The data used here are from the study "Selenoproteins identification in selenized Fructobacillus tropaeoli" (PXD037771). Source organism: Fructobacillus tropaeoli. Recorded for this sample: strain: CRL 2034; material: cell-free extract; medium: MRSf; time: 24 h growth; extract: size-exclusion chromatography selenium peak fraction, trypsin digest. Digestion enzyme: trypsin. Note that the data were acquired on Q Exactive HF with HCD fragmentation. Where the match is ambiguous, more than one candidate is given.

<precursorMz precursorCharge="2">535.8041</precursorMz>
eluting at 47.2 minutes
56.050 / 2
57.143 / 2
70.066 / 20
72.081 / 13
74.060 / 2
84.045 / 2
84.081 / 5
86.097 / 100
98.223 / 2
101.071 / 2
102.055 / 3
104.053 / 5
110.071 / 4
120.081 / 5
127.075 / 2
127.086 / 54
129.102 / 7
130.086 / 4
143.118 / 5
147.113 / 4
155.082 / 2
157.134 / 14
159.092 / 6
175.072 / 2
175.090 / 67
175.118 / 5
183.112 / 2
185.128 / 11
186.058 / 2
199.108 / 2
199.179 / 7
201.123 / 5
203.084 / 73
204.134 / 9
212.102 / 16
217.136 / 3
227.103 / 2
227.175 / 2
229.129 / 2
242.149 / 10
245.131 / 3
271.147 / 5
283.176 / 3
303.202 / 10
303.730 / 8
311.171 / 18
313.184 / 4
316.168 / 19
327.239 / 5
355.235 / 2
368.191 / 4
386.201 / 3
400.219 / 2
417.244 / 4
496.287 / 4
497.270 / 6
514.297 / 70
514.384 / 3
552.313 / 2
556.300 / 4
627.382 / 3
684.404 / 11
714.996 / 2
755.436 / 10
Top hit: AMLAGIPNVGK [0.99]
Formula: C47H83N13O13S; Calculated mass: 1069.5954 Da; Backbone bonds with an ion: 9 of 10; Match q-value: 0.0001; Measured neutral mass: 1069.594 Da; Residues the ladder does not order: A1-M2
Fragment ions:
147.11	y1
204.13	y2
303.20	y3
417.24	y4
514.30	y5
627.38	y6
684.40	y7
755.44	y8
203.08	b2
316.17	b3
129.10	y1-H2O
130.09	y1-NH3
400.22	y4-NH3
497.27	y5-NH3
175.09	a2
157.13	int(LA-CO)
185.13	int(LA)
212.10	int(PN)
217.14	int(ML-CO)
242.15	int(LAG)
245.13	int(ML)
311.17	int(PNV)
355.24	int(LAGI)
368.19	int(PNVG)
70.07	imm(P)
72.08	imm(V)
84.08	imm(K-NH3)
86.10	imm(L/I)
104.05	imm(M)